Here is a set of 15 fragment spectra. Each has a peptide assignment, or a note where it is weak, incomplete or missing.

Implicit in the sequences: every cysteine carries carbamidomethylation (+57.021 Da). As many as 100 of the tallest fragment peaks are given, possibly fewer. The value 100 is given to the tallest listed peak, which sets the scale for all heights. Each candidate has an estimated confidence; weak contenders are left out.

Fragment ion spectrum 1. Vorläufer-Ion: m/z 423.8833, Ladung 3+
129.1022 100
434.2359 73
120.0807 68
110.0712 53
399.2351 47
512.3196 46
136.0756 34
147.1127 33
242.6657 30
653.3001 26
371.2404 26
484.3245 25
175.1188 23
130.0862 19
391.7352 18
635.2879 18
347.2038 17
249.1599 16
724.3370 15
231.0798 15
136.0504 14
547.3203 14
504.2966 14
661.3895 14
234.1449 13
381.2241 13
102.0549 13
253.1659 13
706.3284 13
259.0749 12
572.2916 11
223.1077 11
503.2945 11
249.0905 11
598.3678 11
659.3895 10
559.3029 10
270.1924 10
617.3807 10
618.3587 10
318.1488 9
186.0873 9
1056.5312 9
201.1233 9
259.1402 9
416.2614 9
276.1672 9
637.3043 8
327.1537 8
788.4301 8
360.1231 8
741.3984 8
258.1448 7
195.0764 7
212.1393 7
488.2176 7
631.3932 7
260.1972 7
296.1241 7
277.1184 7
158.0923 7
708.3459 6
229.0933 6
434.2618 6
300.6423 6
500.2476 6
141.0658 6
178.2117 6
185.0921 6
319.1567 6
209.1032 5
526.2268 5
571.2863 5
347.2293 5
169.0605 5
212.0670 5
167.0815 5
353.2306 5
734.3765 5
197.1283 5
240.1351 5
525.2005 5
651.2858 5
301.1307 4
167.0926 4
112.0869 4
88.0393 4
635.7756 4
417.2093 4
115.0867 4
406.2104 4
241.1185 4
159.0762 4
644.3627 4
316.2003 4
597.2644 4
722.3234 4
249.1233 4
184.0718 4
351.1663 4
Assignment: no confident match
Observed mass: 1268.628 Da

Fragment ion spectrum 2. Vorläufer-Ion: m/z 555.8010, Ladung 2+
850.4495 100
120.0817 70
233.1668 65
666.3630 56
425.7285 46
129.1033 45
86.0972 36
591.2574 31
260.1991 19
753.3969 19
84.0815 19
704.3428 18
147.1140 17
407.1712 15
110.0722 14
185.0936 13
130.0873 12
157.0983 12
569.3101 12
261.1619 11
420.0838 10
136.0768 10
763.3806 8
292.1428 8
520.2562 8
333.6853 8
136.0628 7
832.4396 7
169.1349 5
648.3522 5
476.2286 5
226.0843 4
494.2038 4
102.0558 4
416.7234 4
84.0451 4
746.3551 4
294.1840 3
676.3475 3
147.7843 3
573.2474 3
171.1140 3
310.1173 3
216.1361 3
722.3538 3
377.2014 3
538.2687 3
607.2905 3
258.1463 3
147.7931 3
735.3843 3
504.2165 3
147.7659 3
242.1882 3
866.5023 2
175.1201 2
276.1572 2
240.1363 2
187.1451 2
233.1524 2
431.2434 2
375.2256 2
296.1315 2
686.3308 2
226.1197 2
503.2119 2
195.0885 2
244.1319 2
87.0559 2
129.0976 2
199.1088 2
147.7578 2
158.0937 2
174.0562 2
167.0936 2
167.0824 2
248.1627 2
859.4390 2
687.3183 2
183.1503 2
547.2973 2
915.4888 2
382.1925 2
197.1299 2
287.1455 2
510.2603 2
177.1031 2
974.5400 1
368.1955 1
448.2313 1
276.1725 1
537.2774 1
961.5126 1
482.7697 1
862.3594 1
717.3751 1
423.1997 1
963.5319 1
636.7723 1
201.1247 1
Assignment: FIPT[+79.9663]LAKLQ, probable
Theoretical neutral mass: 1109.5886 Da; Matched intensity: 46%; Bonds covered: 4 of 8; Observed mass: 1109.587 Da
Assigned peaks:
753.40,y(6)
377.20,y(6)^2
850.45,y(7)
425.73,y(7)^2
963.53,y(8)
261.16,b(2)
482.77,b(8)^2
735.38,y(6)-H2O
368.20,y(6)-H2O^2
832.44,y(7)-H2O
416.72,y(7)-H2O^2
233.17,a(2)
547.30,precursor-NH3^2
242.19,int. KL
84.05,imm. Q-NH3
84.08,imm. K-NH3
86.10,imm. L/I
120.08,imm. F

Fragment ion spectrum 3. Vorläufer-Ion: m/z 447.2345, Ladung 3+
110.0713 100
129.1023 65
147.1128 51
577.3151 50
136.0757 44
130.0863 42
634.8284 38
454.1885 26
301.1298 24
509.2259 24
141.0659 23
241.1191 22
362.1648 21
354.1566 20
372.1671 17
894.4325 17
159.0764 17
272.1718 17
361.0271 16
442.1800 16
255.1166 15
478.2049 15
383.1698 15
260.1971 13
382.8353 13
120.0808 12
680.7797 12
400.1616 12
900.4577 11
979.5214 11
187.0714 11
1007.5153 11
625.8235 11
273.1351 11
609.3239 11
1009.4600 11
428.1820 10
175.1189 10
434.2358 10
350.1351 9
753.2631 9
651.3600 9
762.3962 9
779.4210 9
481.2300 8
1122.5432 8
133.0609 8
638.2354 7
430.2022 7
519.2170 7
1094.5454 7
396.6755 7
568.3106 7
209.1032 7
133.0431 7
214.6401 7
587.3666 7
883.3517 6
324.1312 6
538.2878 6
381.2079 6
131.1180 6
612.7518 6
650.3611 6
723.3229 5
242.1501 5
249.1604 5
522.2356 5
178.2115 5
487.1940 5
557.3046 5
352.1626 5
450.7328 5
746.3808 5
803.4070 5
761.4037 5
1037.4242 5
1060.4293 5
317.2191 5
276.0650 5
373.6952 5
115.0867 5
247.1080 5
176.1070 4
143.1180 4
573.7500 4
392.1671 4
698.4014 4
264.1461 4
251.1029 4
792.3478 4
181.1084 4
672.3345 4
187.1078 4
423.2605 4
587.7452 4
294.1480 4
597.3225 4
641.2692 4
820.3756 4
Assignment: not identified
Observed mass: 1338.682 Da

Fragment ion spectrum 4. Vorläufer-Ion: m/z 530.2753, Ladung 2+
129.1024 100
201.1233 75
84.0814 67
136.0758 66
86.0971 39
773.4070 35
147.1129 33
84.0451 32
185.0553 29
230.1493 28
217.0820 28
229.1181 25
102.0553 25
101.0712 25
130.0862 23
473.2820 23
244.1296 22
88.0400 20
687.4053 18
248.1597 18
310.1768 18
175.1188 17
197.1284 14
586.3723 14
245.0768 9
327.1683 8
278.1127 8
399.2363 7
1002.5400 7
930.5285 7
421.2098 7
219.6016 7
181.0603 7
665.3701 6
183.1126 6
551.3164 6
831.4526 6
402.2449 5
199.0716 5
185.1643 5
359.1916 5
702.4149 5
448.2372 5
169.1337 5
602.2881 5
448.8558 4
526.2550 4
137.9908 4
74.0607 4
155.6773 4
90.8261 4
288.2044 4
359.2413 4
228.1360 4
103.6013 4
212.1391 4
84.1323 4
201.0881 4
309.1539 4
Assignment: unknown
Observed mass: 1058.536 Da

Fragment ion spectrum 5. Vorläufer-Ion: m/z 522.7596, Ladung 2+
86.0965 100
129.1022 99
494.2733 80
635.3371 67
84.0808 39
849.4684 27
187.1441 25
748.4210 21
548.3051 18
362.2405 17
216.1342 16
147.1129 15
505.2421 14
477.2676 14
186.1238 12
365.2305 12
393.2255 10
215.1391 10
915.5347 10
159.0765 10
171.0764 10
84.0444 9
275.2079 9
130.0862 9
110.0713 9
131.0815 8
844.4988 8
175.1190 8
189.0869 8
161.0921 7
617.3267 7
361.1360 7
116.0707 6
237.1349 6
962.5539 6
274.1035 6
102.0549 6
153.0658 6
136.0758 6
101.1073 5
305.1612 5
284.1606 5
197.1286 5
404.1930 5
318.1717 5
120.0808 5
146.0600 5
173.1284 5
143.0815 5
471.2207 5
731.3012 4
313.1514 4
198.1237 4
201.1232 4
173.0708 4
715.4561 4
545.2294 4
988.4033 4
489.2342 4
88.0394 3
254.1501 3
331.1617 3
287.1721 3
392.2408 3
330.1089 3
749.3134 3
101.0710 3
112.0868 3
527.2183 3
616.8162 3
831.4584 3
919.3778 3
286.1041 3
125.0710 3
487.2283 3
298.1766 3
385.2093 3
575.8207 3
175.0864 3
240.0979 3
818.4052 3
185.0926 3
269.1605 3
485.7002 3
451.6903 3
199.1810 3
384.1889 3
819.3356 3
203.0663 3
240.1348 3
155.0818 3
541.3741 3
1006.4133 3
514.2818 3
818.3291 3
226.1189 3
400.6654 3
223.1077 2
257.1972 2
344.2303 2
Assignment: no peptide assigned
Observed mass: 1043.505 Da

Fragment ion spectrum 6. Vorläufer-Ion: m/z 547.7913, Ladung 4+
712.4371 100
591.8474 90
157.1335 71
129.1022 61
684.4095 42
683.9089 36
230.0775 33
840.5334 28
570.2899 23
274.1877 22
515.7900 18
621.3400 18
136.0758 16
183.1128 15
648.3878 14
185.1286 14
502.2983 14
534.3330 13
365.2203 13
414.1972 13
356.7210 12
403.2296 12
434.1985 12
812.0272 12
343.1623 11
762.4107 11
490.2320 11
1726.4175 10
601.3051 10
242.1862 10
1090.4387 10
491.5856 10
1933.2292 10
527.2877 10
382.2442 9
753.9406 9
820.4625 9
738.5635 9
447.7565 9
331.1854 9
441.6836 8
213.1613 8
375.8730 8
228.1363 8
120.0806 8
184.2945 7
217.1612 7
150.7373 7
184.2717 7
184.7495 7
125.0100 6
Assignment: MAVFY[+79.9663]KALDNIKPLVEVR picked at isotope +2, secure
Theoretical neutral mass: 2185.1370 Da; Matched intensity: 46%; Bonds covered: 9 of 17; Observed mass: 2187.136 Da (M+2 peak)
Assigned peaks:
274.19,y(2)
403.23,y(3)
502.30,y(4)
712.44,y(6)
356.72,y(6)^2
840.53,y(7)
534.33,y(9)^2
591.85,y(10)^2
648.39,y(11)^2
683.91,y(12)^2
343.16,int. LDN
414.20,int. ALDN
120.08,imm. F
136.08,imm. Y
684.41,y(12)^2+i

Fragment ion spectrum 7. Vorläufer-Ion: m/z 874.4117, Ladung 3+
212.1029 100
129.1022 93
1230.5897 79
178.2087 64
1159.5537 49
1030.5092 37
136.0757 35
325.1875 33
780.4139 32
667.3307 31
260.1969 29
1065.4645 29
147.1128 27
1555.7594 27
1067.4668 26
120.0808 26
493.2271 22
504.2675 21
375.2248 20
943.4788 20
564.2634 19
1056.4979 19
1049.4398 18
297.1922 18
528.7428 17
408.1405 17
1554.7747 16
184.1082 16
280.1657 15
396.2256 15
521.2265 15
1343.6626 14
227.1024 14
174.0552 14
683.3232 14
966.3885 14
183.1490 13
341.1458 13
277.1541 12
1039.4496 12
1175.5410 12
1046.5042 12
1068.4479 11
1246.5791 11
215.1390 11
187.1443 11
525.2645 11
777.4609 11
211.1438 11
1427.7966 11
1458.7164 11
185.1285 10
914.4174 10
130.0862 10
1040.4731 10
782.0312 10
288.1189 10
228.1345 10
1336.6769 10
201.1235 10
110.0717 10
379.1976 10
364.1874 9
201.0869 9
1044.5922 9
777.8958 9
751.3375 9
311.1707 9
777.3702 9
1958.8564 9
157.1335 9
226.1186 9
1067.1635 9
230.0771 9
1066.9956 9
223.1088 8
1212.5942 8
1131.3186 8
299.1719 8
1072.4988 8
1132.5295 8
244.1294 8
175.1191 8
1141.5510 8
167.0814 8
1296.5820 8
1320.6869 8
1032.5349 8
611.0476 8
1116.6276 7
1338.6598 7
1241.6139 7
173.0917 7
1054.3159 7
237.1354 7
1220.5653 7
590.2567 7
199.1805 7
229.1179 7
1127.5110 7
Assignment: NDKWT[+79.9663]GWVPNIAESYLYEDIK, secure
Theoretical neutral mass: 2620.1887 Da; Matched intensity: 45%; Bonds covered: 14 of 20; Observed mass: 2620.213 Da
Assigned peaks:
147.11,y(1)
260.20,y(2)
375.22,y(3)
504.27,y(4)
667.33,y(5)
780.41,y(6)
943.48,y(7)
1030.51,y(8)
1159.55,y(9)
1230.59,y(10)
1343.66,y(11)
1554.77,y(13)
777.90,y(13)^2
1132.53,y(18)^2
230.08,b(2)
129.10,y(1)-H2O
130.09,y(1)-NH3
1141.55,y(9)-H2O
341.15,b(3)-NH3
288.12,int. AES
299.17,int. NIA
311.17,int. VPN
325.19,int. PNI
364.19,int. SYL
396.23,int. PNIA
408.14,int. YED
493.23,int. ESYL
521.23,int. LYED
525.26,int. PNIAE
136.08,imm. Y
1555.76,y(13)+i

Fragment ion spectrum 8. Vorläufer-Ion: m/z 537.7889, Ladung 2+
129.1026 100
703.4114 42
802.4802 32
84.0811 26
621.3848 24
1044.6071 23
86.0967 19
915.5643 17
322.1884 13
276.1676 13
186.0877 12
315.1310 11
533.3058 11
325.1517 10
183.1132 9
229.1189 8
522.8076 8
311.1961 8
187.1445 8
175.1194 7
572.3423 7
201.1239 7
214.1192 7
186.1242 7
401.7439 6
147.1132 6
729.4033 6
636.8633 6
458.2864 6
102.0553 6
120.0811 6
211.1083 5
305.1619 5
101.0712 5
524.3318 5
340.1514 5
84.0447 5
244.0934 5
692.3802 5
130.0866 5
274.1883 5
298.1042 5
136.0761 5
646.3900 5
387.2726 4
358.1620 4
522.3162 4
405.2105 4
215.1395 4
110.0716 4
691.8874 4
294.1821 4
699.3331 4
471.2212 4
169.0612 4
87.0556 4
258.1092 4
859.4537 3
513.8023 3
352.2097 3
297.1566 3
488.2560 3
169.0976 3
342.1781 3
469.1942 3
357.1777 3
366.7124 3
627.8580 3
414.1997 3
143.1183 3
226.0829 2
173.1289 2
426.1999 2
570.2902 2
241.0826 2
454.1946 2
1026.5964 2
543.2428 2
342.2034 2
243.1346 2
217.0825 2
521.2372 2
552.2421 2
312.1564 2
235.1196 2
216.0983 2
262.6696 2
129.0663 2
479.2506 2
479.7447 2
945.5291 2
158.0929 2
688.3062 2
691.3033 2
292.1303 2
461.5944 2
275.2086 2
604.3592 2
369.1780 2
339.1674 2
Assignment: unidentified
Observed mass: 1073.563 Da

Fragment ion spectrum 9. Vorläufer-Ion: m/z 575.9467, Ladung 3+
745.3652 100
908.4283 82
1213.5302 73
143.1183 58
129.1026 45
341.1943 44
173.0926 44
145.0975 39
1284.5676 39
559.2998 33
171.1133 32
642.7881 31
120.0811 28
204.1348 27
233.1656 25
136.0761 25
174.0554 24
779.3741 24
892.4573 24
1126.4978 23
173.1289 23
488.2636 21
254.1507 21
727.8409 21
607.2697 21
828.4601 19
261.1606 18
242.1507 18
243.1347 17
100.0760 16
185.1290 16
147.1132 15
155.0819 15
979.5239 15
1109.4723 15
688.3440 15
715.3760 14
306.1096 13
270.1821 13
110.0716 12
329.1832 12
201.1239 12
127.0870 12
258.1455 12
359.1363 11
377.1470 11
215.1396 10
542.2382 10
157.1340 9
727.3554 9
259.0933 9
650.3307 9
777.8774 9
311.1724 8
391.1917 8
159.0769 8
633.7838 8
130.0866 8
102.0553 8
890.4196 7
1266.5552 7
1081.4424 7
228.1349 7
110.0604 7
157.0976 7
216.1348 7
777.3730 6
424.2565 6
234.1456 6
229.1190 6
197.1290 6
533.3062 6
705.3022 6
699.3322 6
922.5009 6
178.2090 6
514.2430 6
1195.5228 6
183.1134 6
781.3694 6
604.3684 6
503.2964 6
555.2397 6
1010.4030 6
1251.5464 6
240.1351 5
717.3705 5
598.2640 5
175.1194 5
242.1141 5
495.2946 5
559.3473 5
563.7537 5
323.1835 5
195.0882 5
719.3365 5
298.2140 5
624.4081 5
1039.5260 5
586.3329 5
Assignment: no confident match
Observed mass: 1724.818 Da

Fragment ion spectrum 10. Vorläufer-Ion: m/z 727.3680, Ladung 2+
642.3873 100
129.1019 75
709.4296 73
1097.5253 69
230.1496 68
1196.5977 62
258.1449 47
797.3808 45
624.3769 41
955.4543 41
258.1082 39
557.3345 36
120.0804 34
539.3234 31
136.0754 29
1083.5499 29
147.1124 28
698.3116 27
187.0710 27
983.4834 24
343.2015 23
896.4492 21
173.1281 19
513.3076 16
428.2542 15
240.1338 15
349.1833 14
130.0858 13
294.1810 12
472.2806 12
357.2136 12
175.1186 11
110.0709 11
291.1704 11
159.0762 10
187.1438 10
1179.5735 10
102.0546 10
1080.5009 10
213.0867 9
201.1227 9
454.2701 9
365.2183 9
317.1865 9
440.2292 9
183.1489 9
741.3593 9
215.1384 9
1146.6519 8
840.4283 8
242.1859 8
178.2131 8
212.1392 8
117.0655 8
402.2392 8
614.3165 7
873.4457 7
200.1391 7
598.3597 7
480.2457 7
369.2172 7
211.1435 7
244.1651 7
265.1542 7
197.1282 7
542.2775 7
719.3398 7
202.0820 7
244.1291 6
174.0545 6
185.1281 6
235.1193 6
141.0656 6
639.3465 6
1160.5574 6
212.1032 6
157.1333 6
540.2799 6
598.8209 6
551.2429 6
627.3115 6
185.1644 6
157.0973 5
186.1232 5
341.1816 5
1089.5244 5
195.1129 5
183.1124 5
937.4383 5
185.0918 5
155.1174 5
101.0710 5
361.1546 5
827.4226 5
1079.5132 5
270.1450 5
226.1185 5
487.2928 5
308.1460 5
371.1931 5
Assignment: no peptide assigned
Observed mass: 1452.721 Da

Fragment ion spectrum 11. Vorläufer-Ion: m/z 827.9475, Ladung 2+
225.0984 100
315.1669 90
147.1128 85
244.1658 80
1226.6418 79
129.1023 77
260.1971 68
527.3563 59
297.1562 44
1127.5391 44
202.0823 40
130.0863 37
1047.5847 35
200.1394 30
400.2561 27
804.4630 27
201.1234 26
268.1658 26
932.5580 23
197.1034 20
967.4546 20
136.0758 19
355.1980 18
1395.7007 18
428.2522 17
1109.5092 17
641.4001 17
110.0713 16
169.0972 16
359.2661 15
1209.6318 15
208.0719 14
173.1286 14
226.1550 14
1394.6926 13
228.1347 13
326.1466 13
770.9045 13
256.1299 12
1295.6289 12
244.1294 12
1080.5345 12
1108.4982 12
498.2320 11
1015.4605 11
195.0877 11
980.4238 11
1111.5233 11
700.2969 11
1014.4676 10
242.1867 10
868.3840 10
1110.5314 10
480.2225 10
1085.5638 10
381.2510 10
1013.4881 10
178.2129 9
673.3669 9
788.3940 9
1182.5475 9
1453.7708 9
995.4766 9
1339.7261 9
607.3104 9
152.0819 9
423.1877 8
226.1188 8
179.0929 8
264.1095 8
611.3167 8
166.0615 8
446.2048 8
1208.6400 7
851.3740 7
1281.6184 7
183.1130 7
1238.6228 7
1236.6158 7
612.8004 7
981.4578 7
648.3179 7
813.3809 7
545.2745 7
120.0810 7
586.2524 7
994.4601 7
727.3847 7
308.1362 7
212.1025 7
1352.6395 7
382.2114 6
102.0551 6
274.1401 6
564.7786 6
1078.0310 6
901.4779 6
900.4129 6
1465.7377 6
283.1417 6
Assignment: not identified
Observed mass: 1653.880 Da

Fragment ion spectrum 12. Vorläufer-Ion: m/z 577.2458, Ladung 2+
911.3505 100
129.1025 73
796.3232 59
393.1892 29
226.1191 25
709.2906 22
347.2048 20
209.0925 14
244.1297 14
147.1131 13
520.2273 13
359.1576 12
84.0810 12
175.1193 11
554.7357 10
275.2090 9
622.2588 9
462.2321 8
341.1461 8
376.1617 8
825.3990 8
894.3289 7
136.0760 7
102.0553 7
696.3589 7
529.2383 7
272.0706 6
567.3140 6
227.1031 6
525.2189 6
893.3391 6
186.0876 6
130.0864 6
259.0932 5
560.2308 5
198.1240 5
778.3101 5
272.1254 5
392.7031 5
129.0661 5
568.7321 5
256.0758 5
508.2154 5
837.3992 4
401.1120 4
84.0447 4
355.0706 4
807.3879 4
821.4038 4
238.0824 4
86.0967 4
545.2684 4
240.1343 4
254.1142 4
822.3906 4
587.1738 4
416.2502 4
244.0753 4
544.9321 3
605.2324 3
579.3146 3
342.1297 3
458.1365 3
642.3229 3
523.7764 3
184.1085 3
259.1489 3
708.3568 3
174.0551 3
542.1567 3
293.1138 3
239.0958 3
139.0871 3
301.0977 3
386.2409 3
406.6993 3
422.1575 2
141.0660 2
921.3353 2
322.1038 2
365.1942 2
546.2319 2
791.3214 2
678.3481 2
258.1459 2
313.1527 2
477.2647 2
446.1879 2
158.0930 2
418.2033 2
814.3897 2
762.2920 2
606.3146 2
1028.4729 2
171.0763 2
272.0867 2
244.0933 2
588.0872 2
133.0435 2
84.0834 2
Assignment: ELN[+0.9840]SFT[+79.9663]FSK, favoured; or ELN[+0.9840]SFTFS[+79.9663]K, outside chance
Observed mass: 1152.477 Da
Assigned peaks for the first candidate:
147.11,y(1)
709.29,y(5)
796.32,y(6)
911.35,y(7)
129.10,y(1)-H2O
130.09,y(1)-NH3
778.31,y(6)-H2O
893.34,y(7)-H2O
894.33,y(7)-NH3
341.15,b(3)-NH3
822.39,b(7)-H3PO4
102.06,a(1)
568.73,precursor-NH3^2
84.04,imm. E-H2O
84.08,imm. K-NH3
86.10,imm. L/I

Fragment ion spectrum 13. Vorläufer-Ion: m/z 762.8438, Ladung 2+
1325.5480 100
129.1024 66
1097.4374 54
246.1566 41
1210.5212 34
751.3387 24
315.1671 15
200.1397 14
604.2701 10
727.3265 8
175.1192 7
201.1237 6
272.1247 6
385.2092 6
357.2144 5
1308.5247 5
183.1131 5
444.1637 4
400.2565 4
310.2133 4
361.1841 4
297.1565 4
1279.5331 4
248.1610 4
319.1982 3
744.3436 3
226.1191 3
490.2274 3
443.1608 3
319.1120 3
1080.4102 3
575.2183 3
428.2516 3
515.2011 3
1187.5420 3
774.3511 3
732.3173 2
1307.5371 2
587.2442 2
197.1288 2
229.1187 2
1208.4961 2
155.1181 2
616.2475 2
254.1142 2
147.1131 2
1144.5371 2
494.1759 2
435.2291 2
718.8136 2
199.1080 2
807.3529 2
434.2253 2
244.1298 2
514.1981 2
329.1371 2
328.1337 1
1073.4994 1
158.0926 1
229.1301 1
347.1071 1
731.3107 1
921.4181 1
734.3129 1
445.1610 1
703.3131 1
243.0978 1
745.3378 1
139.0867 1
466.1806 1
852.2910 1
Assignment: unidentified
Observed mass: 1523.673 Da

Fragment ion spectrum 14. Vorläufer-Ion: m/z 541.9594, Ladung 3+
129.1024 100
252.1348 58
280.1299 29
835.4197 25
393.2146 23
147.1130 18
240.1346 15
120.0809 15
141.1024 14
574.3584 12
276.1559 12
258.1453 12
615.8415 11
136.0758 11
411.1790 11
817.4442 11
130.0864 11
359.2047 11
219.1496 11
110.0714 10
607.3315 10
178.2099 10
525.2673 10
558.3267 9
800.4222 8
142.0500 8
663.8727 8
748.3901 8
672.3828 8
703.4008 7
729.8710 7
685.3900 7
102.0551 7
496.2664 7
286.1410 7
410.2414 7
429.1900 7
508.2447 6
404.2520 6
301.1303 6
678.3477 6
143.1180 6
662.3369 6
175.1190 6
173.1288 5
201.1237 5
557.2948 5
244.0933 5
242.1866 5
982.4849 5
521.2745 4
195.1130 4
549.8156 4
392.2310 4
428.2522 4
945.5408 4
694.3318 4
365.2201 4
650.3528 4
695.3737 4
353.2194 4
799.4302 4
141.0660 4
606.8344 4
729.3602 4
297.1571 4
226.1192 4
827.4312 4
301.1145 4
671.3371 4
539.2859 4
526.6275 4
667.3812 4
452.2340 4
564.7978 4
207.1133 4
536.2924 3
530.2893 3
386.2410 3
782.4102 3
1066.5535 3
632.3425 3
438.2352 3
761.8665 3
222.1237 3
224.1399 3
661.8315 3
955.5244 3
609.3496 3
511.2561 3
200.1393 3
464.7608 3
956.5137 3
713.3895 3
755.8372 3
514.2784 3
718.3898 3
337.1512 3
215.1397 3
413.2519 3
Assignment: unassigned
Observed mass: 1622.856 Da

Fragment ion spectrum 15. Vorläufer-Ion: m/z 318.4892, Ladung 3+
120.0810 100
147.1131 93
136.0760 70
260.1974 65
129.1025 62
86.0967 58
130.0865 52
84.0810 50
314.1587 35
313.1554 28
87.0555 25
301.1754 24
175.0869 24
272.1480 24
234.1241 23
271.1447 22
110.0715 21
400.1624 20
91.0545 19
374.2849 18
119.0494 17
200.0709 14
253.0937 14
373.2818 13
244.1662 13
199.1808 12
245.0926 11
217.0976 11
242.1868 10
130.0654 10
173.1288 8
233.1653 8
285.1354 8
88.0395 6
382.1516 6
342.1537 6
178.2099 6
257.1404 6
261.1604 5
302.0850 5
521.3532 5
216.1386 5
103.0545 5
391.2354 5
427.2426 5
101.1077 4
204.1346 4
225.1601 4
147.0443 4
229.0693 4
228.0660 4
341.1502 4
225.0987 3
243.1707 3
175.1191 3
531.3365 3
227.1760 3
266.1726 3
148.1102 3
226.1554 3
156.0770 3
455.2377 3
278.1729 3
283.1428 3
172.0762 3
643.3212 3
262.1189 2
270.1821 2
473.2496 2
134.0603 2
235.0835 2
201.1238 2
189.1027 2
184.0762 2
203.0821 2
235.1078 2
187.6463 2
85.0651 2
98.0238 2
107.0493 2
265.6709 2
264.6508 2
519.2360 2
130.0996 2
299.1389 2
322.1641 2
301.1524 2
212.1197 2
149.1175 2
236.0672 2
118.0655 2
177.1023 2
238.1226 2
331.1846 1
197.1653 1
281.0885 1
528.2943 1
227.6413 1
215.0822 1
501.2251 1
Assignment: [+42.0106]-N[+0.9840]IET[+79.9663]LIK, probable; or [+42.0106]-NIET[+79.9663]LIK picked at isotope +1, outside chance
Theoretical neutral mass: 952.4518 Da; Matched intensity: 37%; Bonds covered: 4 of 6; Observed mass: 952.446 Da
Assigned peaks for the first candidate:
147.11,y(1)
260.20,y(2)
373.28,y(3)
400.16,b(3)
129.10,y(1)-H2O
130.09,y(1)-NH3
242.19,y(2)-H2O
243.17,y(2)-NH3
382.15,b(3)-H2O
84.08,imm. K-NH3
86.10,imm. L/I
101.11,imm. K

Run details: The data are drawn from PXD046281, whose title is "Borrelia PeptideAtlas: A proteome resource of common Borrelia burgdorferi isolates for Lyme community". Sample source (organism): Borreliella burgdorferi.